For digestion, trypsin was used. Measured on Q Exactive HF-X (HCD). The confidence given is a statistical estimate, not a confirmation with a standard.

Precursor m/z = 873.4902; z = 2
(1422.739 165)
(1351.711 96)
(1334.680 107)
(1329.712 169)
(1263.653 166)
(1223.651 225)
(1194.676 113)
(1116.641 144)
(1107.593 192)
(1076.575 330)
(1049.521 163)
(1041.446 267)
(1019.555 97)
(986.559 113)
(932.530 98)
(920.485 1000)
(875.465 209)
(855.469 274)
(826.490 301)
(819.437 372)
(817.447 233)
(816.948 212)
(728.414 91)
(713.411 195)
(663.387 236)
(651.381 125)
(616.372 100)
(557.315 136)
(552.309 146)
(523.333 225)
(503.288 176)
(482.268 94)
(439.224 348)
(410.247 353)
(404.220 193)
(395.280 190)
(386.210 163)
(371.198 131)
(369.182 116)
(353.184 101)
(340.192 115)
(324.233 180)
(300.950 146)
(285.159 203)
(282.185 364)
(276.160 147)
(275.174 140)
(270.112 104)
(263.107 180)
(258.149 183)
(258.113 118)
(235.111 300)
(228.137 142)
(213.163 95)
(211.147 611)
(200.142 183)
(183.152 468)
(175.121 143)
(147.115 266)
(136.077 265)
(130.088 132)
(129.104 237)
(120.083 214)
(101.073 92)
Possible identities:
* IPLAQFGVPGDVIYEK, probability 99%
PTMs: none; Precursor mass error: +14.8 ppm; Observed mass: 1744.966 Da; Order taken from the database: P9-D11
Fragment matches: 920.485 -> y8, 211.147 -> b2, 183.152 -> a2, 282.185 -> int PLA, 410.247 -> int PLAQ, 439.224 -> y3, 1076.575 -> y10, 826.490 -> b8, 147.115 -> y1, 136.077 -> immonium Y, 129.104 -> y1-H2O, 817.447 -> y15 2+ 13C, 523.333 -> b5, 1223.651 -> y11, 120.083 -> immonium F, 816.948 -> y15 2+, 258.149 -> y2-H2O, 324.233 -> b3, 1422.739 -> y13, 276.160 -> y2, 552.309 -> y4, 557.315 -> int PLAQF, 130.088 -> y1-NH3, 651.381 -> y5, 369.182 -> int VPGD, 1194.676 -> b12, 1334.680 -> y12-NH3, 270.112 -> int PGD, 1019.555 -> y9, 1351.711 -> y12, 213.163 -> int VI, 482.268 -> int PGDVI, 101.073 -> immonium Q